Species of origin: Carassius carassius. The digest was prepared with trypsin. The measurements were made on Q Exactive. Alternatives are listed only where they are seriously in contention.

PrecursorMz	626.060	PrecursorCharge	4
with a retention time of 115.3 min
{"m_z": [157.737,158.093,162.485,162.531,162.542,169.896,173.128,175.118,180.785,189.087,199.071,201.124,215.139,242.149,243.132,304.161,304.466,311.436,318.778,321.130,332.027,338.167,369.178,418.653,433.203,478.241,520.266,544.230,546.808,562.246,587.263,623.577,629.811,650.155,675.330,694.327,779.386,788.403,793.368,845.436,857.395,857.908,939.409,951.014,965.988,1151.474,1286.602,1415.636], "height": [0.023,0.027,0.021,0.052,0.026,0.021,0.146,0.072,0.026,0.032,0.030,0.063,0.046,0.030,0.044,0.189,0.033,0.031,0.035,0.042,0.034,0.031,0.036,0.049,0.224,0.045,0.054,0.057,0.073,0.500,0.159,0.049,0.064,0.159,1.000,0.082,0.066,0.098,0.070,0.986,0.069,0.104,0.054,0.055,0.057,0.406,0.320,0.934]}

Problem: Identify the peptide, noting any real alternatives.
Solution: DTAQKHEESFLELQGLLEEER (confidence 99%)

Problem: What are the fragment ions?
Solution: 675.330 -> y5+, 845.436 -> y7+, 1415.636 -> b12+, 562.246 -> y4+, 1286.602 -> b11+, 433.203 -> y3+, 304.161 -> y2+, 587.263 -> b10++, 788.403 -> y6+, 175.118 -> y1+, 857.395 -> b15++, 544.230 -> y4-H2O+, 939.409 -> b8+, 215.139 -> internal LE-CO, 478.241 -> y8-H2O++, 243.132 -> internal LE, 189.087 -> a2+, 338.167 -> y5++, 242.149 -> internal LQ, 199.071 -> b2-H2O+, 158.093 -> y1-NH3+

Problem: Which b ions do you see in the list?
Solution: b8, b10, b11, b12 and b15.

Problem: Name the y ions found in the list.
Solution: y1, y2, y3, y4, y5, y6 and y7.

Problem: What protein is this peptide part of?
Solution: Coiled-coil domain-containing protein 136-like (LOC113067180, A0A6P6MFE9, Carassius auratus), residues 55 to 75 (shared; other genes: 1).

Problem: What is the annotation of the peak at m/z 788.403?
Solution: m/z 788.403 is assigned as y6+, that is, the last 6 residues (LLEEER), charge 1+.